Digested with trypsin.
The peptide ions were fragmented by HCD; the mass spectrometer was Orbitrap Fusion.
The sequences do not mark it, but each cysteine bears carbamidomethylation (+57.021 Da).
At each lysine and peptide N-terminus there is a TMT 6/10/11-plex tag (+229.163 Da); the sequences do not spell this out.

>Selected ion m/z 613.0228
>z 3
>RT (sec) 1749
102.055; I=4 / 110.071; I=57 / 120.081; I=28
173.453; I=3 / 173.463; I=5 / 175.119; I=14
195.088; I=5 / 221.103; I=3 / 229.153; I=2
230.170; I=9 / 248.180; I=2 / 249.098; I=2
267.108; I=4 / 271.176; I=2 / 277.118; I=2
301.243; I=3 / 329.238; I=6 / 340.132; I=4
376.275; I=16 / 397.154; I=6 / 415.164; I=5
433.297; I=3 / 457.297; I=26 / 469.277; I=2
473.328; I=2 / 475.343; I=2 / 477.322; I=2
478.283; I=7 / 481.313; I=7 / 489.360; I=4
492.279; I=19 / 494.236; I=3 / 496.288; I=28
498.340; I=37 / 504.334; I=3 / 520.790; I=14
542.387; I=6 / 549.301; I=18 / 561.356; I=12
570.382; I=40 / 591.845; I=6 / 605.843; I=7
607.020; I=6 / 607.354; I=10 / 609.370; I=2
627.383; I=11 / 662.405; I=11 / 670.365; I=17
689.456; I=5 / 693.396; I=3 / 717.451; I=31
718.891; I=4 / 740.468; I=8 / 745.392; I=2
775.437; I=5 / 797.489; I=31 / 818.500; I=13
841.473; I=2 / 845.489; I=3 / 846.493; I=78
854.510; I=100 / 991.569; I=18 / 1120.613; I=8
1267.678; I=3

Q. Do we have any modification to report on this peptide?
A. No, none to report.

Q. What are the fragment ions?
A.
- 854.510: y8
- 846.493: b5
- 110.071: imm H
- 570.382: b3
- 498.340: y4
- 797.489: y7
- 717.451: b4
- 496.288: y9²⁺
- 120.081: imm F
- 457.297: b2
- 492.279: b6²⁺
- 991.569: y9
- 549.301: b8²⁺
- 670.365: b10²⁺
- 175.119: y1
- 520.790: b7²⁺
- 818.500: a5
- 627.383: y5
- 607.354: precursor-H2O³⁺ iso1
- 230.170: intact tag
- 740.468: y6
- 1120.613: y10
- 605.843: b9²⁺
- 481.313: y4-NH3
- 542.387: a3
- 607.020: precursor-H2O³⁺
- 329.238: b1
- 195.088: internal-HG
- 689.456: a4
- 775.437: b12²⁺
- 718.891: b11²⁺
- 267.108: internal-EH
- 102.055: imm E
- 1267.678: y11
- 301.243: a1
- 271.176: y2-NH3
- 249.098: internal-EH-H2O
- 277.118: internal-FE
- 609.370: y5-H2O

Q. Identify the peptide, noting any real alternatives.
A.
1. VQIFEHGGLEPLIR (99%)

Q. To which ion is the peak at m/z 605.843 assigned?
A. The ion at m/z 605.843 is b9²⁺, corresponding to the first 9 residues (VQIFEHGGL), charge 2+.